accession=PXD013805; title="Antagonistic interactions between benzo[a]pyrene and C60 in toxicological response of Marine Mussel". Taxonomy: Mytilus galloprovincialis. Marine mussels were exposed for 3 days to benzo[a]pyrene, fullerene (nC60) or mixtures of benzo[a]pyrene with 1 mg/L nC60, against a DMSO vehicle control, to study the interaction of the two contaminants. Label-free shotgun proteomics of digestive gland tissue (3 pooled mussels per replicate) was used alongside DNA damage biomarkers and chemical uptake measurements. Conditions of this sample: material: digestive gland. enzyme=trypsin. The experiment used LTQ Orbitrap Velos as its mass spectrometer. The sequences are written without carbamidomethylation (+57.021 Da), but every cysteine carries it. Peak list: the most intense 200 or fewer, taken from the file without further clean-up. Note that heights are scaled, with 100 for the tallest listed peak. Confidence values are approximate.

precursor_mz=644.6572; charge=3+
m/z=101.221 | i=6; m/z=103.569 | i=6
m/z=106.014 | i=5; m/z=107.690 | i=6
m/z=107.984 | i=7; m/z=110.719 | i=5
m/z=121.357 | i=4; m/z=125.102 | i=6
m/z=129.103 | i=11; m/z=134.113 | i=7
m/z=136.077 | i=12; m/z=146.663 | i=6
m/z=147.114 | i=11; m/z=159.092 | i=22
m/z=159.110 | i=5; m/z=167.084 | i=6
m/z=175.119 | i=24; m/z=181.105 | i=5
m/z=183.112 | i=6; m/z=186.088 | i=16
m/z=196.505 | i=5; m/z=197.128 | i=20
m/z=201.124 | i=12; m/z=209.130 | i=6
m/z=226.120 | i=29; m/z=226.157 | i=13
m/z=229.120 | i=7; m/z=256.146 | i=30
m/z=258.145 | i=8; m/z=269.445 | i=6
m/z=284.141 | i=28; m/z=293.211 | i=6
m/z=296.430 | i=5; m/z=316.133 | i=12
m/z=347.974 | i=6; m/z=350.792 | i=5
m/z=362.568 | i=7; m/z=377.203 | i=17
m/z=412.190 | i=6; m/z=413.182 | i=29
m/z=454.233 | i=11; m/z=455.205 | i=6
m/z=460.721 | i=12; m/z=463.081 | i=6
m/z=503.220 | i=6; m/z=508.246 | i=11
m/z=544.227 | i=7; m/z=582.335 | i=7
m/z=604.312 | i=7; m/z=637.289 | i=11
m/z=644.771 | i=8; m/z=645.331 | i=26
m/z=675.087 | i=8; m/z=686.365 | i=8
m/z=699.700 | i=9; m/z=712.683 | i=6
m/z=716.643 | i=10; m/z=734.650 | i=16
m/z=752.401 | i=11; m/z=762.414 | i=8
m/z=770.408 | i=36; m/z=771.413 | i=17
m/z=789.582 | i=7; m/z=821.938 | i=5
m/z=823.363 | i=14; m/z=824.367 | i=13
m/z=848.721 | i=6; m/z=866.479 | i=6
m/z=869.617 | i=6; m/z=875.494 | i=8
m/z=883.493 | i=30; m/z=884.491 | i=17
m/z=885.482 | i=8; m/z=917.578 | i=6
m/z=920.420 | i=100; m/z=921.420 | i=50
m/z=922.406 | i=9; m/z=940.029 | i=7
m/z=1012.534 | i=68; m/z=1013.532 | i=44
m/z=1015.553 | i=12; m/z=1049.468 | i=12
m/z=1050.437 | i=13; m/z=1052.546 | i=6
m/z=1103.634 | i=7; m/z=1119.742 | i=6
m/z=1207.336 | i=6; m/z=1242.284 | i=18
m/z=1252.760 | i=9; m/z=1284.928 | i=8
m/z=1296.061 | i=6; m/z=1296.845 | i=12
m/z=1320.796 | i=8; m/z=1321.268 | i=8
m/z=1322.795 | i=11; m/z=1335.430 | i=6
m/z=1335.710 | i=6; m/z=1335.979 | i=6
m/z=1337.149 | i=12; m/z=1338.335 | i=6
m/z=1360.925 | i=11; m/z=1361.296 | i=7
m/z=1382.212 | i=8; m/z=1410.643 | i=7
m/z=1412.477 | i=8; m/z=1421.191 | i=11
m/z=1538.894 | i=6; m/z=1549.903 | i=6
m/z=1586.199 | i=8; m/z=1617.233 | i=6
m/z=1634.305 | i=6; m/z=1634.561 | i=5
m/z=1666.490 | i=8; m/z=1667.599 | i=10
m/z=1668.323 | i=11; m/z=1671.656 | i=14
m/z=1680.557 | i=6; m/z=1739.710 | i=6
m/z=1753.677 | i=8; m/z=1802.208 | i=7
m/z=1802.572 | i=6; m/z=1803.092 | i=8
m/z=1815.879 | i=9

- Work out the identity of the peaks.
  147.114 y1; 377.203 y3; 508.246 y4; 637.289 y5; 823.363 y6; 412.190 y6++; 920.420 y7; 460.721 y7++; 1049.468 y8; 226.157 b2; 582.335 b5; 770.408 b7; 883.493 b8; 1012.534 b9; 129.103 y1-H2O; 258.145 y2-H2O; 209.130 b2-NH3; 752.401 b7-H2O; 866.479 b8-NH3; 413.182 internal EPW; 454.233 internal PQLD; 544.227 internal PWEM; 159.092 Imm-W; 771.413 b7 isotope; 824.367 y6 isotope; 884.491 b8 isotope; 921.420 y7 isotope; 1013.532 b9 isotope

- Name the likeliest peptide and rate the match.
  KPQLDTSIEPWEMTEK (99%)

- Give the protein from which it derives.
  Selenium-binding protein 1 (MGAL_10B030847, A0A8B6EI37), residues 121 to 136 (not unique: other genes encoding it, 1).

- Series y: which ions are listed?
  y1, y3, y4, y5, y6, y7 and y8.

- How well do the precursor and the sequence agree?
  The theoretical value, m/z 644.6522, yields a relative error of +7.8 ppm.